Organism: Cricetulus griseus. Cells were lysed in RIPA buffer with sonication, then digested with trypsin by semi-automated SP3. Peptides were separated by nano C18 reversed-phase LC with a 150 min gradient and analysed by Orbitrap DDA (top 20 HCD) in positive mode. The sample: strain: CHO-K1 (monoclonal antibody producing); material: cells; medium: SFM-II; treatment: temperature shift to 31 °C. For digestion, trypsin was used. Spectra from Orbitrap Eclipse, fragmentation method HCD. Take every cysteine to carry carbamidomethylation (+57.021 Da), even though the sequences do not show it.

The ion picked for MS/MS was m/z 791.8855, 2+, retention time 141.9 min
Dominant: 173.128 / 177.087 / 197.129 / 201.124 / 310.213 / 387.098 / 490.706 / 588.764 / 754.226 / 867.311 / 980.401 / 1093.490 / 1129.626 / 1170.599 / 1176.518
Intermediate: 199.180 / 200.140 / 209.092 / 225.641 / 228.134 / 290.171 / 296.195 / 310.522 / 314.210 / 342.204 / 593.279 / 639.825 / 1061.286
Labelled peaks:
- y2, 177.087
- y3, 290.171
- int ITV-H2O, 296.195
- int ITV, 314.210
- b6, 754.226
- b7, 867.311
- b8, 980.401
- b9, 1093.490
- b10-H2O, 1176.518
Top candidate: YDCGEEILITVLSA [very likely, 90%]
Theoretical neutral mass: 1581.7596 Da | Intensity explained: 40% | Bond coverage: 6 of 13 | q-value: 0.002 | From protein: Eukaryotic translation initiation factor 5A (Eif5a, A0A8C2MWQ9) | Protein positions: 127-140 | Species: Cricetulus griseus